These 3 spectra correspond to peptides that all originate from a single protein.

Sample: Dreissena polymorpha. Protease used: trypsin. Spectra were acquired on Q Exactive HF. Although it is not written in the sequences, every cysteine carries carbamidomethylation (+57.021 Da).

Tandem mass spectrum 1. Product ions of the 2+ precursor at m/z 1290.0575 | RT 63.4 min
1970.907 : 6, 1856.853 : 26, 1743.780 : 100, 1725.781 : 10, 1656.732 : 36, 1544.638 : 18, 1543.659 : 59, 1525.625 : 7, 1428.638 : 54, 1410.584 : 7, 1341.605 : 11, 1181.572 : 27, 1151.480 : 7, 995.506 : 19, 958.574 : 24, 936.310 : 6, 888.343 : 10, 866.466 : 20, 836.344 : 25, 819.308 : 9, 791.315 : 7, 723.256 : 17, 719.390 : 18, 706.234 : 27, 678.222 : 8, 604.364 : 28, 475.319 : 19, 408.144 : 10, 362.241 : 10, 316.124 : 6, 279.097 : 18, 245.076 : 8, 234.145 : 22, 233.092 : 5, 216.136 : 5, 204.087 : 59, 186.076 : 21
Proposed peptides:
1. YDESNNLSLDSCGEEFDELKSK (99%)
Labelled peaks:
216.14: y2-H2O
234.15: y2
245.08: int. DE
279.10: b2
316.12: int. SNN
362.24: y3
408.14: b3
475.32: y4
604.36: y5
706.23: b6-NH3
719.39: y6
723.26: b6
819.31: b7-NH3
836.34: b7
866.47: y7
995.51: y8
1151.48: b10
1181.57: y10
1341.61: y11
1428.64: y12
1525.63: y13-H2O
1543.66: y13
1656.73: y14
1725.78: y15-H2O
1743.78: y15
1856.85: y16
1970.91: y17

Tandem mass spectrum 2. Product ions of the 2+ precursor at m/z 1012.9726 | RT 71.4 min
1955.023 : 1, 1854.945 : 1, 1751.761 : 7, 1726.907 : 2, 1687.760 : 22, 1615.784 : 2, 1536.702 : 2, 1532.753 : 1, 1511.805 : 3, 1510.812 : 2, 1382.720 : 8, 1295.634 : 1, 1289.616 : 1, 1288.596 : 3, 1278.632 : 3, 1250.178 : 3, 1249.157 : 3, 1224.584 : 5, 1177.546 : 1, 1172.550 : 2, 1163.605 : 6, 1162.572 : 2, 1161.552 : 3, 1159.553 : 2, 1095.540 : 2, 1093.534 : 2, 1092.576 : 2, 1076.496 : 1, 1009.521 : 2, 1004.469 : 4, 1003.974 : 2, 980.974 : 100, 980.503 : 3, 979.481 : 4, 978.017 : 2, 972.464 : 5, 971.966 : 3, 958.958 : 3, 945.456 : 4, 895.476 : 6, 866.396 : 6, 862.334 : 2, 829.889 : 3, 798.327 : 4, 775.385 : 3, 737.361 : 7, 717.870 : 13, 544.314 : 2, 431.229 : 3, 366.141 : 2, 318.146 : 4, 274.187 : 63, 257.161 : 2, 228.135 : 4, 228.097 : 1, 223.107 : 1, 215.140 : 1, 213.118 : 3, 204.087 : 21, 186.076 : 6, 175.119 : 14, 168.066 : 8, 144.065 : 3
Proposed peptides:
1. [+42.0106]-ANM[+15.9949]TDRDAIIEAYNDVR (99%)
Labelled peaks:
175.12: y1
228.10: b2
257.16: y2-NH3
274.19: y2
717.87: y12 2+
737.36: y6
775.39: y13 2+
862.33: b7
866.40: y7
979.48: y8
980.97: prec-CH4SO 2+
1003.97: prec-H2O 2+
1004.47: prec-NH3 2+
1092.58: y9
1095.54: b10-CH4SO
1159.55: b10
1163.61: y10
1224.58: b11-CH4SO
1278.63: y11
1288.60: b11
1532.75: y13-NH3
1687.76: b15-CH4SO
1751.76: b15

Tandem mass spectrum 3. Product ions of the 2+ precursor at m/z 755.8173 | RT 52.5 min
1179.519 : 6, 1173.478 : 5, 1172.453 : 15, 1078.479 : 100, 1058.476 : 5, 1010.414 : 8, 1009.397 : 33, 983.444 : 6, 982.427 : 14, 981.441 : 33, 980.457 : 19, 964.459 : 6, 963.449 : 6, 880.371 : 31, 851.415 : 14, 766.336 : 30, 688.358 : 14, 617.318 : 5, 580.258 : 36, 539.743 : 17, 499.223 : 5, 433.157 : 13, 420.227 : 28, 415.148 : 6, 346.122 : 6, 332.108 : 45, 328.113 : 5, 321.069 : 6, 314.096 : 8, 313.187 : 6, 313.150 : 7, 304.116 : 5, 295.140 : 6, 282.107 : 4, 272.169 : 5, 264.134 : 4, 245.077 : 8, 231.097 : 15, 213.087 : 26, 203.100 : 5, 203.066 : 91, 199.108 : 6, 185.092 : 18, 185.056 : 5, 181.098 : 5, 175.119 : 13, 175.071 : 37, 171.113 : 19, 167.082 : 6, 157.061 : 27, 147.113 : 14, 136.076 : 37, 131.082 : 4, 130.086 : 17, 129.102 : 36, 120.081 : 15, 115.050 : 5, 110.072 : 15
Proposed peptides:
1. SDETPTNWCCLK (99%)
Labelled peaks:
129.10: y1-H2O
130.09: y1-NH3
147.11: y1
171.11: int. TP-CO
175.07: a2
181.10: int. TP-H2O
185.06: b2-H2O
199.11: int. TP
203.07: b2
203.10: int. ET-CO
213.09: int. ET-H2O
231.10: int. ET
245.08: int. DE
295.14: int. PTN-H2O
304.12: a3
313.15: int. PTN
314.10: b3-H2O
321.07: int. CC
328.11: int. DET-H2O
332.11: b3
346.12: int. DET
415.15: b4-H2O
420.23: y3
433.16: b4
539.74: y8 2+
580.26: y4
766.34: y5
880.37: y6
1078.48: y8
1179.52: y9

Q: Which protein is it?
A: Coactosin-like protein (DPMN_170267, A0A9D4DYX7).

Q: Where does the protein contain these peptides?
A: ANMTDRDAIIEAYNDVR (2-18), SDETPTNWCCLK (19-30), YDESNNLSLDSCGEEFDELKSK (31-52).

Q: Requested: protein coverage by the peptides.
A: The sequence coverage is 51 of 143 residues, equal to 36%.